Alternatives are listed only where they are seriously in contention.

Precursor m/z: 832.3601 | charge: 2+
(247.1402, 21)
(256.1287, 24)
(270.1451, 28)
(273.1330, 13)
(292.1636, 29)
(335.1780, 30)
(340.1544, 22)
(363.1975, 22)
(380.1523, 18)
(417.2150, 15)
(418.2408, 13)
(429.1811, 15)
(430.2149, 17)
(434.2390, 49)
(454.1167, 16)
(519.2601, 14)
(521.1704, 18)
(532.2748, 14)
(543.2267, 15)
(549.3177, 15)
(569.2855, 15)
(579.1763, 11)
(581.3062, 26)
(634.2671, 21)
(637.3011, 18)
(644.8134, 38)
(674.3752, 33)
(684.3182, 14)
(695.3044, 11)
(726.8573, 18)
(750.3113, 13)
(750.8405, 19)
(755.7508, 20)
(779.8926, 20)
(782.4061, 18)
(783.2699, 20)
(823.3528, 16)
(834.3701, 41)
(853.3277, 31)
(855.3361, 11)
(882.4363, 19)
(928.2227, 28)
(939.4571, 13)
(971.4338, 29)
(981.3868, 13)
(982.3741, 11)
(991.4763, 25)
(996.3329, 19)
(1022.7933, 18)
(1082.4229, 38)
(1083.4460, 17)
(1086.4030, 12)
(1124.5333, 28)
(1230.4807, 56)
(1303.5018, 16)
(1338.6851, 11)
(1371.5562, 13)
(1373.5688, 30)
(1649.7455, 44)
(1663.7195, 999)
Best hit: YKAAFTEC[Carbamidomethyl]C[Carbamidomethyl]Q[Deamidated]AADK
P(correct): 75%
Runners-up: YKAAFTEC[Carbamidomethyl]C[Carbamidomethyl]QAADK picked at isotope +1 (10%); another sequence or form (15%)
A deamidated peptide is hard to tell from a heavier isotope of the unmodified one.
Species: Homo sapiens | Observed mass: 1662.706 Da
Annotation (best match): 292.1636 is b2; 363.1975 is b3; 417.2150 is b4-NH3; 434.2390 is b4; 581.3062 is b5; 750.3113 is b13-H2O++; 750.8405 is y13++; 823.3528 is precursor-H2O++; 853.3277 is y7; 971.4338 is b8; 982.3741 is y8; 1230.4807 is y10; 1663.7195 is precursor

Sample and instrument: Sample species: Homo sapiens. The proteins were cleaved with trypsin. MS used: timsTOF Pro. These are deconvoluted peaks, so an ion of higher charge, the precursor included, can appear at its 1+ m/z.